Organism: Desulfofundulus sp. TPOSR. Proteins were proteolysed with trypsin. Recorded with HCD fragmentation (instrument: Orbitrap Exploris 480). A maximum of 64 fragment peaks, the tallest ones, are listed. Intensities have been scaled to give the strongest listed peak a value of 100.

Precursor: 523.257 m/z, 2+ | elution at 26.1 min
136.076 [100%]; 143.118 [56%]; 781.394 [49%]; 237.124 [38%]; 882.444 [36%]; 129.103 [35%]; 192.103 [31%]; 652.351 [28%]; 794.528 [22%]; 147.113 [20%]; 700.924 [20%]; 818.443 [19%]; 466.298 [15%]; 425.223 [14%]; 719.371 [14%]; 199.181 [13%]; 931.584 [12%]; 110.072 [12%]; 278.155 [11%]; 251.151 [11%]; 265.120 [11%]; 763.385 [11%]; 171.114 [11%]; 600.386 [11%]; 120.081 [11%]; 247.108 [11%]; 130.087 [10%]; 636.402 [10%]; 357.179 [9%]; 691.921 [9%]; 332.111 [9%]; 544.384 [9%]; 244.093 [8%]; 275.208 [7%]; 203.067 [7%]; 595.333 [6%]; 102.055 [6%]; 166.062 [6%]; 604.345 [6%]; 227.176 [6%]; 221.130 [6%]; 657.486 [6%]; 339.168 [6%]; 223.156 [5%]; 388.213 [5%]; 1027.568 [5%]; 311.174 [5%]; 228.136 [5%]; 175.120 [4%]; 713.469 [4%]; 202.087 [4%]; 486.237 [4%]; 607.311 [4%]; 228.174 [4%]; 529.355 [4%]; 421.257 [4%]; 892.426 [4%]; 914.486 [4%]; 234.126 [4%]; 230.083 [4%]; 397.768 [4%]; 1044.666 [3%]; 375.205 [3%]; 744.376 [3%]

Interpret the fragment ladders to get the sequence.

With m/z 523.257 and charge 2+, the precursor has a neutral mass of 1044.499 Da.

y series, read from the C-terminus, beginning at water plus a proton (19.018):
y1 147.113: +128.095 = K
y2 278.155: +131.042 = M
y3 425.223: +147.068 = F
y5 595.333: +170.110 = a gap consistent with A + V, or G + L/I
y6 652.351: +57.018 = G
y7 781.394: +129.043 = E
y8 882.444: +101.050 = T
Going from the last y ion to the whole peptide (MH+): 163.06 = Y

Combined: YTEG<170.110>FMK. These steps give only the mass of each gap.

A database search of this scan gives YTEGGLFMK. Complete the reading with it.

170.110 = GL (calculated 170.106)
Whole peptide: calculated 1044.495 Da, measured 1044.499.

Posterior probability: 0.99
Peaks accounted for: 136.08 -> imm Y | 143.12 -> int GL-CO | 781.39 -> y7 | 237.12 -> a2 | 882.44 -> y8 | 129.10 -> y1-H2O | 652.35 -> y6 | 147.11 -> y1 | 425.22 -> y3 | 278.16 -> y2 | 265.12 -> b2 | 763.39 -> y7-H2O | 171.11 -> int GL | 120.08 -> imm F | 247.11 -> b2-H2O | 130.09 -> y1-NH3 | 357.18 -> int EGGL | 244.09 -> int EGG | 595.33 -> y5 | 102.06 -> imm E | 228.14 -> int GGL | 375.21 -> int GGLF